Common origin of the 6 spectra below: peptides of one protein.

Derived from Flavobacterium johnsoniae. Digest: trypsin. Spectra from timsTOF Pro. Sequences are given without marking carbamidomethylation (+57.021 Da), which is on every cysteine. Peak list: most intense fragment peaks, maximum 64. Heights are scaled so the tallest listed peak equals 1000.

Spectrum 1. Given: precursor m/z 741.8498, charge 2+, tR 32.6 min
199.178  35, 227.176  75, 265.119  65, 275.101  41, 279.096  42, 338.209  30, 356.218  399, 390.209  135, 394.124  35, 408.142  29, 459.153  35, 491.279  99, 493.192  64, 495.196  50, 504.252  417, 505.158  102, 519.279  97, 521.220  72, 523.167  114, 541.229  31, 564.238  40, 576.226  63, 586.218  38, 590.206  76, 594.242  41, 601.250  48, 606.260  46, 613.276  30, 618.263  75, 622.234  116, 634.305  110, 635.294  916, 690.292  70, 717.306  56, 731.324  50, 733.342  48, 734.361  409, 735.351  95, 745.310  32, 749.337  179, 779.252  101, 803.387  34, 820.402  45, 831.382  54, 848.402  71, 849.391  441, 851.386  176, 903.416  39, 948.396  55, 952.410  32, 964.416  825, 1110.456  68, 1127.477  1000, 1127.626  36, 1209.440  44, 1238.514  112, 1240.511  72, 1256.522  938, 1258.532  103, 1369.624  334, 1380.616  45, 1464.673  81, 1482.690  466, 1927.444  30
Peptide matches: {"LLEYDDVMNSQR": 0.99}
Peak identities: 390.209 (y3); 504.252 (y4); 635.294 (y5); 734.361 (y6); 849.391 (y7); 964.416 (y8); 1127.477 (y9); 564.238 (y9^2+); 1256.522 (y10); 227.176 (b2); 356.218 (b3); 519.279 (b4); 634.305 (b5); 749.337 (b6); 848.402 (b7); 618.263 (y5-NH3); 831.382 (y7-H2O); 1110.456 (y9-NH3); 1238.514 (y10-H2O); 338.209 (b3-H2O); 731.324 (b6-H2O); 199.178 (a2); 733.342 (prec-NH3^2+); 1482.690 (prec); 279.096 (YD internal); 394.124 (YDD internal); 408.142 (EYD internal); 493.192 (YDDV internal); 521.220 (LEYD internal); 523.167 (EYDD internal)

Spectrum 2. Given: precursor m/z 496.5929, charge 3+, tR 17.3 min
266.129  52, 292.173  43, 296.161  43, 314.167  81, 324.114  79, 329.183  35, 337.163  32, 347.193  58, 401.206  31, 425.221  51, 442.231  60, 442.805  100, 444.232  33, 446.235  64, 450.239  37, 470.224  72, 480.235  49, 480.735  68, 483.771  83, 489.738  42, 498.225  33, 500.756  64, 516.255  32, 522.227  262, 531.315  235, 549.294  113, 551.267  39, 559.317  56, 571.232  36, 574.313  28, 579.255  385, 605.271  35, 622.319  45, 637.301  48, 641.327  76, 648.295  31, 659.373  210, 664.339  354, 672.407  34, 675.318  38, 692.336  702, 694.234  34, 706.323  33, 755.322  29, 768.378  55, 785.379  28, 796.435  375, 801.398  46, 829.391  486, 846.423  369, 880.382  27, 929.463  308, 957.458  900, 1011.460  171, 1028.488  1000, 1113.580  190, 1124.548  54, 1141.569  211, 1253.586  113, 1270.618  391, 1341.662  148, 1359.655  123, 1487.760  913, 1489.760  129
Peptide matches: {"RYSDGLHQAIEAK": 0.99}
Peak identities: 347.193 (y3); 531.315 (y5); 659.373 (y6); 796.435 (y7); 483.771 (y9^2+); 522.227 (b4); 579.255 (b5); 692.336 (b6); 829.391 (b7); 957.458 (b8); 1028.488 (b9); 1141.569 (b10); 1270.618 (b11); 1341.662 (b12); 329.183 (y3-H2O); 675.318 (b6-NH3); 470.224 (b8-H2O^2+); 1011.460 (b9-NH3); 1124.548 (b10-NH3); 1253.586 (b11-NH3); 292.173 (a2); 664.339 (a6); 801.398 (a7); 929.463 (a8); 1113.580 (a10); 1487.760 (prec); 337.163 (HQA internal); 442.231 (QAIE internal)

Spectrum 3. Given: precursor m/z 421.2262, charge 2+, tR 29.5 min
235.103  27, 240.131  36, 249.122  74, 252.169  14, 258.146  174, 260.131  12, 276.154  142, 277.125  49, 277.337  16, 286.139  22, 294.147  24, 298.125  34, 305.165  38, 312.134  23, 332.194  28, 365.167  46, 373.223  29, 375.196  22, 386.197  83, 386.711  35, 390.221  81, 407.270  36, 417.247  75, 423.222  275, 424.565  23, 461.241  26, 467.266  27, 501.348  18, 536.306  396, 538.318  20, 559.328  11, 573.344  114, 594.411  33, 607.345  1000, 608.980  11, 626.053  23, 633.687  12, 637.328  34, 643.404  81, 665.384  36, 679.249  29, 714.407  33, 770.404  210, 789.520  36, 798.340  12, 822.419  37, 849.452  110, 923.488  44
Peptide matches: {"AYALFEK": 0.99}
Peak identities: 276.154 (y2); 423.222 (y3); 536.306 (y4); 607.345 (y5); 770.404 (y6); 258.146 (y2-H2O); 332.194 (ALF internal); 461.241 (ALFE internal)

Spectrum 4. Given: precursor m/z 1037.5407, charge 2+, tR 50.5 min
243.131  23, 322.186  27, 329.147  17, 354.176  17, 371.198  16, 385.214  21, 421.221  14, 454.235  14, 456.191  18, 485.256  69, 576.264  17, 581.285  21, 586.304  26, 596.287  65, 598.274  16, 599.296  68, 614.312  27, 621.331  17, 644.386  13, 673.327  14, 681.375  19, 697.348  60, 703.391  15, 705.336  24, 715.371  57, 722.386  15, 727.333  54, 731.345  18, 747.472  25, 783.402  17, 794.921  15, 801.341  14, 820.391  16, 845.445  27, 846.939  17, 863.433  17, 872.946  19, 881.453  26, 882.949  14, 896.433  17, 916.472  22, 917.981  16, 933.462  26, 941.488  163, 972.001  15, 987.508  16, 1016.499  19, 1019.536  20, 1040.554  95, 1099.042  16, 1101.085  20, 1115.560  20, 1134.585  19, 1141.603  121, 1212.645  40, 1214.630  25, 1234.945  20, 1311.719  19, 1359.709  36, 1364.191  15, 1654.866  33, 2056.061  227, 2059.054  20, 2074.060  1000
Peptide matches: {"IEAATQTFATVTLQNYFR": 0.99}
Peak identities: 322.186 (y2); 485.256 (y3); 599.296 (y4); 941.488 (y7); 1040.554 (y8); 1141.603 (y9); 1212.645 (y10); 1359.709 (y11); 794.921 (y13^2+); 845.445 (y14^2+); 916.472 (y16^2+); 243.131 (b2); 385.214 (b4); 614.312 (b6); 715.371 (b7); 933.462 (b9); 581.285 (y4-H2O); 972.001 (y17-H2O^2+); 697.348 (b7-H2O); 1016.499 (b10-H2O); 1115.560 (b11-H2O); 2074.060 (prec)

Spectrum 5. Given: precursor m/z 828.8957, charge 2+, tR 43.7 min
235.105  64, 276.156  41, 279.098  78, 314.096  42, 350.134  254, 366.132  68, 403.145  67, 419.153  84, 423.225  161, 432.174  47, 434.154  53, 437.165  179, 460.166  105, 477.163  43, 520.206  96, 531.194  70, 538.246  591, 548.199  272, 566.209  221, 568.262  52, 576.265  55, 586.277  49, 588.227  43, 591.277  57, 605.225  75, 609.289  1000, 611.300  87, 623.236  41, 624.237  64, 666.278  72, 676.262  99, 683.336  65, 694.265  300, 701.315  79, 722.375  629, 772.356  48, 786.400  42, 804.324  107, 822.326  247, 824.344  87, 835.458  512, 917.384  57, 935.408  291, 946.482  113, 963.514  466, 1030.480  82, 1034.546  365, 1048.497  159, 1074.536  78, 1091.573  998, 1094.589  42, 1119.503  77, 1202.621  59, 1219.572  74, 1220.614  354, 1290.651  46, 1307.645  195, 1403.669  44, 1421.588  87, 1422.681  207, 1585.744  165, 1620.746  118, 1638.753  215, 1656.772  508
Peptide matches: {"AYDSEGAQLIADFEK": 0.99}
Peak identities: 276.156 (y2); 423.225 (y3); 538.246 (y4); 609.289 (y5); 722.375 (y6); 835.458 (y7); 963.514 (y8); 1034.546 (y9); 1091.573 (y10); 1220.614 (y11); 1307.645 (y12); 1422.681 (y13); 1585.744 (y14); 235.105 (b2); 350.134 (b3); 437.165 (b4); 566.209 (b5); 623.236 (b6); 694.265 (b7); 822.326 (b8); 935.408 (b9); 1048.497 (b10); 591.277 (y5-H2O); 946.482 (y8-NH3); 1074.536 (y10-NH3); 1202.621 (y11-H2O); 419.153 (b4-H2O); 548.199 (b5-H2O); 605.225 (b6-H2O); 676.262 (b7-H2O); 804.324 (b8-H2O); 917.384 (b9-H2O); 1030.480 (b10-H2O); 1656.772 (prec); 279.098 (YD internal); 366.132 (YDS internal)

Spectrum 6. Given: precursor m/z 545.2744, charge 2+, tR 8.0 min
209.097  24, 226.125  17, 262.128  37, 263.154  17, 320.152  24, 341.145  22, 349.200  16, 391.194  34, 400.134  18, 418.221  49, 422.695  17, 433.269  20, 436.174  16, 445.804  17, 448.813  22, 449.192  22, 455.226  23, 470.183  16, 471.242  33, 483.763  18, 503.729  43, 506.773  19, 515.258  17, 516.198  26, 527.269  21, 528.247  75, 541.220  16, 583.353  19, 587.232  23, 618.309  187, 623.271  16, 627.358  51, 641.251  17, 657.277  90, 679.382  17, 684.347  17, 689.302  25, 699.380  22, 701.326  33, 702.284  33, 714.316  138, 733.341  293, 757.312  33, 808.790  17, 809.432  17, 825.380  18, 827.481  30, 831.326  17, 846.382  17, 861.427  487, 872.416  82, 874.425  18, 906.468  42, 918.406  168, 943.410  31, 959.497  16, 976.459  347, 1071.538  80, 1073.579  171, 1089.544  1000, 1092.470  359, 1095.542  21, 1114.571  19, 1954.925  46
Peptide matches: {"LDKDAEAEAK": 0.99}
Peak identities: 618.309 (y6); 733.341 (y7); 861.427 (y8); 976.459 (y9); 872.416 (b8); 1089.544 (prec)

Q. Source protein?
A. Protein translocase subunit SecA (secA, A0A1M5JL05).

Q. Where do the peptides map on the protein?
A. LDKDAEAEAK (464-473), AYALFEK (496-502), RYSDGLHQAIEAK (528-540), IEAATQTFATVTLQNYFR (545-562), LLEYDDVMNSQR (796-807), AYDSEGAQLIADFEK (939-953).

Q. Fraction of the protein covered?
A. 75 of 1114 residues (7%).